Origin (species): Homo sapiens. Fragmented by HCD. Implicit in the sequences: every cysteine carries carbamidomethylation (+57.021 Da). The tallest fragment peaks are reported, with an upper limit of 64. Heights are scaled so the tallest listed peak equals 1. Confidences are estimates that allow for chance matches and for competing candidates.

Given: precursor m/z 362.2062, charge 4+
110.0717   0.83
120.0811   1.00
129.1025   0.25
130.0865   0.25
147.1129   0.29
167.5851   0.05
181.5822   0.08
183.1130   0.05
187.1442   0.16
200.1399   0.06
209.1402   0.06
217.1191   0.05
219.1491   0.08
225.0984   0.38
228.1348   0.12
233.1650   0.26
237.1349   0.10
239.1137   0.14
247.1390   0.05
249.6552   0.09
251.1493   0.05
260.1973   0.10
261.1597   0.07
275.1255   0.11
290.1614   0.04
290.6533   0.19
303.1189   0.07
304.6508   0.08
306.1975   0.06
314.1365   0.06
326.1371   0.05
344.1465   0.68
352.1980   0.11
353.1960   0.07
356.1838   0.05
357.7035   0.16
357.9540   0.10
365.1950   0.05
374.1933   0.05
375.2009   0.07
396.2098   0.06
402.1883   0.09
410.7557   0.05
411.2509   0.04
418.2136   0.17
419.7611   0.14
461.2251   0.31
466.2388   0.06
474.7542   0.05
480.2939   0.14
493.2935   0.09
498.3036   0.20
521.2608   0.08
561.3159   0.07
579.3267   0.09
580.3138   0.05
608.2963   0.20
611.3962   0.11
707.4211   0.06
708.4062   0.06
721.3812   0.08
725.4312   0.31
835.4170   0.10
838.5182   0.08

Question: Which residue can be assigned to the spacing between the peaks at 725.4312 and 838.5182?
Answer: The gap comes to 113.0870. The residue that fits is leucine or isoleucine (L/I), residue mass 113.0841.

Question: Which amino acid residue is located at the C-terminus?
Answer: K (lysine).

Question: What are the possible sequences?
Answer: SHHVFLNLHTLK [very high]

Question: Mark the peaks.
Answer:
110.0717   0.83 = immonium H
120.0811   1.00 = immonium F
129.1025   0.25 = y1-H2O
130.0865   0.25 = y1-NH3
147.1129   0.29 = y1
167.5851   0.05 = ?
181.5822   0.08 = b3++
183.1130   0.05 = ?
187.1442   0.16 = ?
200.1399   0.06 = int. LN-CO
209.1402   0.06 = int. HV-CO
217.1191   0.05 = ?
219.1491   0.08 = ?
225.0984   0.38 = b2
228.1348   0.12 = int. LN
233.1650   0.26 = int. FL-CO
237.1349   0.10 = int. HV
239.1137   0.14 = int. HT
247.1390   0.05 = ?
249.6552   0.09 = y4++
251.1493   0.05 = int. LH
260.1973   0.10 = y2
261.1597   0.07 = int. FL
275.1255   0.11 = int. HH
290.1614   0.04 = ?
290.6533   0.19 = ?
303.1189   0.07 = ?
304.6508   0.08 = b5++
306.1975   0.06 = y5++
314.1365   0.06 = ?
326.1371   0.05 = ?
344.1465   0.68 = b3-H2O
352.1980   0.11 = int. LHT
353.1960   0.07 = ?
356.1838   0.05 = ?
357.7035   0.16 = parent-H2O++++
357.9540   0.10 = parent-H2O++++ iso1
365.1950   0.05 = int. NLH
374.1933   0.05 = int. HHV
375.2009   0.07 = int. FLN
396.2098   0.06 = b10+++
402.1883   0.09 = ?
410.7557   0.05 = y7-H2O++
411.2509   0.04 = y7-NH3++
418.2136   0.17 = b7++
419.7611   0.14 = y7++
461.2251   0.31 = b4
466.2388   0.06 = b8-NH3++
474.7542   0.05 = b8++
480.2939   0.14 = y4-H2O
493.2935   0.09 = y8++
498.3036   0.20 = y4
521.2608   0.08 = int. HHVF
561.3159   0.07 = ?
579.3267   0.09 = ?
580.3138   0.05 = ?
608.2963   0.20 = b5
611.3962   0.11 = ?
707.4211   0.06 = y6-H2O
708.4062   0.06 = y6-NH3
721.3812   0.08 = b6
725.4312   0.31 = y6
835.4170   0.10 = b7
838.5182   0.08 = y7

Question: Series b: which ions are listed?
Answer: b2, b3, b4, b5, b6, b7, b8 and b10.